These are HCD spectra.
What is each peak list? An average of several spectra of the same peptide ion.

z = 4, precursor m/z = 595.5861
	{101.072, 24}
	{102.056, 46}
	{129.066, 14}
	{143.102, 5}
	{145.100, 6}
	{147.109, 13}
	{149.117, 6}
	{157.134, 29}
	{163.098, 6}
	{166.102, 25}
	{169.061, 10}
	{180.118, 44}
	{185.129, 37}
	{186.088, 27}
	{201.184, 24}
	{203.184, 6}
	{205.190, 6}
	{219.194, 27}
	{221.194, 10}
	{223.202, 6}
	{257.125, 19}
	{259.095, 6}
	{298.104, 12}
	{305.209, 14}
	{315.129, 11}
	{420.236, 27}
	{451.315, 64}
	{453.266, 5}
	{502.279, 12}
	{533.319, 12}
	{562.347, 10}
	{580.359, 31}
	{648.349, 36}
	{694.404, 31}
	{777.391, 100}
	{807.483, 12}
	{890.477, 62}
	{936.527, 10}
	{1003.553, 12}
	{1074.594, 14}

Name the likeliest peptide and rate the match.
#1 (itraq8)-DLDEIIAIAGQELNEK(itraq8), probability 0.99

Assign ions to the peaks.
mz,ion
777.391,b(4)
451.315,y(1)
890.477,b(5)
102.056,imm(E)
185.129,IA internal
648.349,b(3)
694.404,y(3)
580.359,y(2)
157.134,IA-CO internal
186.088,GQ internal
420.236,b(1)
101.072,imm(Q)
257.125,AGQ internal
1074.594,b(7)
305.209,cleaved tag
129.066,AG internal
1003.553,b(6)
807.483,y(4)
533.319,b(2)
315.129,GQE internal
936.527,y(5)
562.347,y(2)-H2O

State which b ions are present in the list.
b1, b2, b3, b4, b5, b6 and b7.

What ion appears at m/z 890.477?
m/z 890.477 = b(5); the first 5 residues (DLDEI), charge 1+.

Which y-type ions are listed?
y1, y2, y3, y4 and y5.